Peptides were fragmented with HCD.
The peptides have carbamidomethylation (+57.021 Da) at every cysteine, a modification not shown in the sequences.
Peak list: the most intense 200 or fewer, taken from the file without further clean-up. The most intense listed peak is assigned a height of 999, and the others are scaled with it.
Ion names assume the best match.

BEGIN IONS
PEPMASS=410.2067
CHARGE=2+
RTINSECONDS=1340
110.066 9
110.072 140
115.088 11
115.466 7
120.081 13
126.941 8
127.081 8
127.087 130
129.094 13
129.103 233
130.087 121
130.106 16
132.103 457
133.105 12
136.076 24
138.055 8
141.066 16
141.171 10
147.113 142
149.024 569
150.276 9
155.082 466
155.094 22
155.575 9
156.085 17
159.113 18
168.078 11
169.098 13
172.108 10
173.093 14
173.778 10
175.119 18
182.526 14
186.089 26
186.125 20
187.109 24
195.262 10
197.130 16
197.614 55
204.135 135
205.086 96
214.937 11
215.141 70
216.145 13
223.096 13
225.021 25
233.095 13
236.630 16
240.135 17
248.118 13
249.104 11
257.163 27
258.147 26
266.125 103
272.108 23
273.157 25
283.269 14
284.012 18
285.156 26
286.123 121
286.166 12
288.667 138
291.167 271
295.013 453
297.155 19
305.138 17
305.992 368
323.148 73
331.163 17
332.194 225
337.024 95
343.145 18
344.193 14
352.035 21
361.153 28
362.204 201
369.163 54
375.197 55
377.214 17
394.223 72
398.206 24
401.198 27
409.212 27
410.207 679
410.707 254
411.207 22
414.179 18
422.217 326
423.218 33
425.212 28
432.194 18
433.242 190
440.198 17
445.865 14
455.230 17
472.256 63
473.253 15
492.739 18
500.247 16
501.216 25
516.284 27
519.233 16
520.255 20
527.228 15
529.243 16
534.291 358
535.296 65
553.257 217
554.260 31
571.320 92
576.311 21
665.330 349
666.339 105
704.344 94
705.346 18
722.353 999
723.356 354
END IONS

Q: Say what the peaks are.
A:
147.113  y1+
204.135  y2+
291.167  y3+
362.204  y4+
433.242  y5+
534.291  y6+
665.330  y7+
722.353  y8+
155.082  b2+
286.123  b3+
529.243  b6+
129.103  y1-H2O+
130.087  y1-NH3+
186.125  y2-H2O+
187.109  y2-NH3+
273.157  y3-H2O+
344.193  y4-H2O+
173.093  y4-NH3++
516.284  y6-H2O+
704.344  y8-H2O+
369.163  b4-H2O+
440.198  b5-H2O+
127.087  a2+
401.198  precursor-H2O++
410.207  precursor++
233.095  int(MT)
331.163  int(TAAS)
361.153  int(GMTA)
130.106  y1-H2O+ isotope
156.085  b2+ isotope
410.707  precursor++ isotope
411.207  precursor++ 2nd isotope
535.296  y6+ isotope
666.339  y7+ isotope
705.346  y8-H2O+ isotope
723.356  y8+ isotope

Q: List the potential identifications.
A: PGMTAASGK [near certain, 99%]

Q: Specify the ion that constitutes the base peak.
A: m/z 722.353 is due to y8+, that is, the last 8 residues (GMTAASGK), charge 1+.

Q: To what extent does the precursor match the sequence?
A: Theoretical m/z 410.2051; mass error +3.9 ppm.